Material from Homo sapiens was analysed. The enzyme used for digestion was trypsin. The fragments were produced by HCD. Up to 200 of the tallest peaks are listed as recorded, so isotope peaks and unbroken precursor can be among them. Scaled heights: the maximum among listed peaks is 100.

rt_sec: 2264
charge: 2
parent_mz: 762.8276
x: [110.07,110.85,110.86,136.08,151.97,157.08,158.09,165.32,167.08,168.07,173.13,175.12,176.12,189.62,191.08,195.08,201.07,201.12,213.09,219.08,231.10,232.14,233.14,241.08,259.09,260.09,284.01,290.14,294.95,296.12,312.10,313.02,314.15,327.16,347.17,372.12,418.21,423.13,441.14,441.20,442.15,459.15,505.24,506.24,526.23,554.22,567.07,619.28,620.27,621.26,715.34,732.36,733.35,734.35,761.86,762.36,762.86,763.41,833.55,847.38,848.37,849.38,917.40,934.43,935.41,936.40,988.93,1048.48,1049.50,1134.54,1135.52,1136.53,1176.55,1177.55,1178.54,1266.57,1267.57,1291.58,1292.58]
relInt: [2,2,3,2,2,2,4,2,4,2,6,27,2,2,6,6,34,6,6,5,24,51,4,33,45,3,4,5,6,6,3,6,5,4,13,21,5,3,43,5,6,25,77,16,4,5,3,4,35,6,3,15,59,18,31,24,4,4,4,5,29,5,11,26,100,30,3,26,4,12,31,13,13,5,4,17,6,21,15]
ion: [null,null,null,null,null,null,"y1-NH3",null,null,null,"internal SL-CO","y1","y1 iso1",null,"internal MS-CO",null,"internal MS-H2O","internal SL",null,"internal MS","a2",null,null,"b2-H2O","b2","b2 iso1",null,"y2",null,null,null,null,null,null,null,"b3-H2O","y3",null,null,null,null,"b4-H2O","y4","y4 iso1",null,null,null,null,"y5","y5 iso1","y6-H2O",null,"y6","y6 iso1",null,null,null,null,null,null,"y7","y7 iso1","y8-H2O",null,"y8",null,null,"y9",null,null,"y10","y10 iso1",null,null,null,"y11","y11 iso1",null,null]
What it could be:
1. EEMSLSDLN(deam)SQDR (99%)
PTMs: deamidation on N9
Molecular formula: C59H97N17O28S
Precursor error: -0.2 ppm
Bond coverage: 11 of 12
Order taken from the database: none